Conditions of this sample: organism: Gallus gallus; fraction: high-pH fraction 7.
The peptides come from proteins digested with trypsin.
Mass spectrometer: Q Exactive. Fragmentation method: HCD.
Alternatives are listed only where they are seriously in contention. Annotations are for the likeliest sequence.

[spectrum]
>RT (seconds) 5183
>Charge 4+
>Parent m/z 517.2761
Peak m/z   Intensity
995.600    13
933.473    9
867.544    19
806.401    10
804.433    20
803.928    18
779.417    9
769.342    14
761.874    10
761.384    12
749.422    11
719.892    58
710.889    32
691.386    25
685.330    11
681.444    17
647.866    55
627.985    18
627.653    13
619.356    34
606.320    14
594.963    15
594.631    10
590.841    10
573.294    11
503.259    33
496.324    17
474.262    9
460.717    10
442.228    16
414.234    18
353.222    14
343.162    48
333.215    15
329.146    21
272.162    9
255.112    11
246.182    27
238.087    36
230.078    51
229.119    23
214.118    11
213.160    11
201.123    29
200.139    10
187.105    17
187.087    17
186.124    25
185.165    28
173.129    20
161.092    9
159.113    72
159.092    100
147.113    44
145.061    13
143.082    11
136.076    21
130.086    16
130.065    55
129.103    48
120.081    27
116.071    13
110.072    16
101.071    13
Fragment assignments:
159.092: Imm-W
719.892: y14++
647.866: y12++
230.078: internal DN
129.103: y1-H2O
343.162: b3
147.113: y1
619.356: y11++
710.889: y14-H2O++
201.123: a2
185.165: internal LV-CO
246.182: y2
186.124: internal NV-CO
691.386: y13++
229.119: b2
329.146: internal DNV
804.433: y15-H2O++ isotope
867.544: y7
803.928: y15-H2O++
414.234: a4
681.444: y5
496.324: y4
110.072: Imm-H
130.086: y1-NH3
442.228: b4
995.600: y8
101.071: Imm-Q
145.061: internal GS
213.160: internal LV
685.330: b6
214.118: internal NV
590.841: y10++
Candidates:
* IDNVWGSGGGQQSVK(+57.02)HLVK	fairly confident, 90%
Modifications: carbamidomethylation on K15
Chemical formula: C90H144N28O28
Theoretical neutral mass: 2065.0705 Da
Precursor error: +2.3 ppm
Explained intensity: 61%
Bond coverage: 14 of 18
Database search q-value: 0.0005
Protein match: Programmed cell death protein 4 (PDCD4, Q98TX3)